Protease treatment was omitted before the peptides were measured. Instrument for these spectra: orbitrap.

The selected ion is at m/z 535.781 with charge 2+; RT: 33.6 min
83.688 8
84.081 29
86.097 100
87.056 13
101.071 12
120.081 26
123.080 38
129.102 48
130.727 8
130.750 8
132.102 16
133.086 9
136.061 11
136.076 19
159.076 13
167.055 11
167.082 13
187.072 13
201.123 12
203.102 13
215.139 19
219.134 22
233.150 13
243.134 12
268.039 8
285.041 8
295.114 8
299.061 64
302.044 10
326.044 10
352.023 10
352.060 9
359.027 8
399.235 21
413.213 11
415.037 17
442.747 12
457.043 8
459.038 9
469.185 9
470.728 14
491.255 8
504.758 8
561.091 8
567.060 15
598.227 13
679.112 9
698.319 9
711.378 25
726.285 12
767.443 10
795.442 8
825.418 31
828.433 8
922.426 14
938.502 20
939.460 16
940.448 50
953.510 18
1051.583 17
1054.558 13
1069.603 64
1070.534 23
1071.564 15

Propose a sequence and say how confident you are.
{"IERPSQNNI": 0.95}

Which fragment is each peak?
86.097 immonium L/I | 87.056 immonium N | 101.071 immonium Q | 132.102 y1 | 215.139 a2 | 243.134 b2 | 399.235 b3 | 413.213 b7^2 | 470.728 y8-17^2 | 711.378 b6 | 825.418 b7 | 828.433 y7 | 939.460 b8 | 940.448 y8-17

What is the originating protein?
TP53-binding protein 1 (TP53BP1, Q12888), residues 1144 to 1152.